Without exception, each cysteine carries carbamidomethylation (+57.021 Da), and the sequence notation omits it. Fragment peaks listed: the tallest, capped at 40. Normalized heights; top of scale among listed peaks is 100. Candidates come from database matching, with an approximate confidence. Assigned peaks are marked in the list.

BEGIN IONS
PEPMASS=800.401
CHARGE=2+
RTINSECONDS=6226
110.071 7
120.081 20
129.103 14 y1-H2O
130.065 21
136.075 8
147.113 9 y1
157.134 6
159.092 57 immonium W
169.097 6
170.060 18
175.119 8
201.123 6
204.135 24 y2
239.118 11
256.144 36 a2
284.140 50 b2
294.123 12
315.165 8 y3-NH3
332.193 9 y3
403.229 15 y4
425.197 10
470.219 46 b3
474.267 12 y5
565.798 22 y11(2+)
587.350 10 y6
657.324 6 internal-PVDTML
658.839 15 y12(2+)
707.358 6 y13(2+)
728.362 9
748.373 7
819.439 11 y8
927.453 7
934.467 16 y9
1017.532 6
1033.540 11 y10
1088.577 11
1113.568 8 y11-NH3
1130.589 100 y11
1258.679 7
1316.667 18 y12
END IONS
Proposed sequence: WPWPVDTMLAAQGK [99%]
Calculated mass: 1598.7915 Da
Backbone bonds with an ion: 12 of 13
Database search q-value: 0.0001
Order not fixed by the main ion series: T7-M8

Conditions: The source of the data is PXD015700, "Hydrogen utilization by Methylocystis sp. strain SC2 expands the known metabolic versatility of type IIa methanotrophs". The sample analysed here came from Methylocystis hydrogenophila. Sample conditions: strain: SC2; material: cells. Digest: trypsin. Spectra were acquired on Q Exactive.